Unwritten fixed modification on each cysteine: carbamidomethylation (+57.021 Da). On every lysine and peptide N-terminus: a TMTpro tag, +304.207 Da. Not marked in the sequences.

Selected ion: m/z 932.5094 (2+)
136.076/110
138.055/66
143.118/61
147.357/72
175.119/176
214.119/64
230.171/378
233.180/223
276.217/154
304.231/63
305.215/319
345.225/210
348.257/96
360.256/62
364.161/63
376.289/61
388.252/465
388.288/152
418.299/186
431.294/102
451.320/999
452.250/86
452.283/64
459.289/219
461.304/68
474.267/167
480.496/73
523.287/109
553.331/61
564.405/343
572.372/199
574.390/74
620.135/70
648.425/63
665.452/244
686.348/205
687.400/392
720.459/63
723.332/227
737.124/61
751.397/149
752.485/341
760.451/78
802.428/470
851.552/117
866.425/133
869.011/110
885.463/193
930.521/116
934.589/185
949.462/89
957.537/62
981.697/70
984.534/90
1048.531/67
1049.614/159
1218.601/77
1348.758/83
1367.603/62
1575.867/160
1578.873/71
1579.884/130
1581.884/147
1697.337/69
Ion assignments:
451.320 y1
564.405 y2
665.452 y3
752.485 y4
851.552 y5
452.250 b1
523.287 b2
751.397 b4
866.425 b5
648.425 y3-NH3
934.589 y6-CH4SO
1049.614 y7-CH4SO
1348.758 y10-CH4SO
459.289 b2-CH4SO
572.372 b3-CH4SO
687.400 b4-CH4SO
802.428 b5-CH4SO
949.462 b6-CH4SO
1048.531 b7-CH4SO
305.215 whole tag
Rank 1: M(ox)ALDDM(ox)VSTLK (prob. 99%)
Calculated monoisotopic mass: 1862.9979 Da; Precursor error: +3.4 ppm; Matched intensity: 47%; Bond coverage: 9 of 10; From protein: T-complex protein 1 subunit gamma (Cct3, Q6P502); Organism: Rattus norvegicus; Observed mass: 1863.004 Da

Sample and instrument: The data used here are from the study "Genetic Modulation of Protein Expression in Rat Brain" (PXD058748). Species of origin: Rattus norvegicus. Recorded for this sample: material: whole brain. Digest: trypsin. Fragment spectra were generated by HCD and measured on Orbitrap Fusion.